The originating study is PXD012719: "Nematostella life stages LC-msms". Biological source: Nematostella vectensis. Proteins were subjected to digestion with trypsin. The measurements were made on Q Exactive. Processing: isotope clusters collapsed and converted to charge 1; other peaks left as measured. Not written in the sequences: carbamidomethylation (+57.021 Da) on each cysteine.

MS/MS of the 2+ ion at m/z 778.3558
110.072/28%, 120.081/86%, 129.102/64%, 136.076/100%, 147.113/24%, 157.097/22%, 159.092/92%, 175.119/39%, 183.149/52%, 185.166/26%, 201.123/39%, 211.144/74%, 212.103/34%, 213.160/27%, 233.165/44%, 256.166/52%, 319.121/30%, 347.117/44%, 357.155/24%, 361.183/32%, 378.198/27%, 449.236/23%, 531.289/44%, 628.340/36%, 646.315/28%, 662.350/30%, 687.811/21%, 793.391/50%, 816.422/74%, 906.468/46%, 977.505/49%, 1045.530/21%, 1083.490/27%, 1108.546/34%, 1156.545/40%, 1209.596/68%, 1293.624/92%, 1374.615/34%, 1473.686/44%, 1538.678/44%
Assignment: WCTMALMNVASSGK (0.99)
Modified residues: only the fixed ones
Chemical formula: C65H106N18O20S3
Error: -1.4 ppm
Bonds covered: 9 of 13
Neutral mass: 1554.697 Da
Residues the ladder does not order: W1-C2, N8-V9, S11-G13
Labelled peaks:
mz,ion
129.10,y1-18
147.11,y1
159.09,immonium W
319.12,a2
347.12,b2
378.20,y4
449.24,y5
662.35,y7
793.39,y8
906.47,y9
977.51,y10
1108.55,y11
1209.60,y12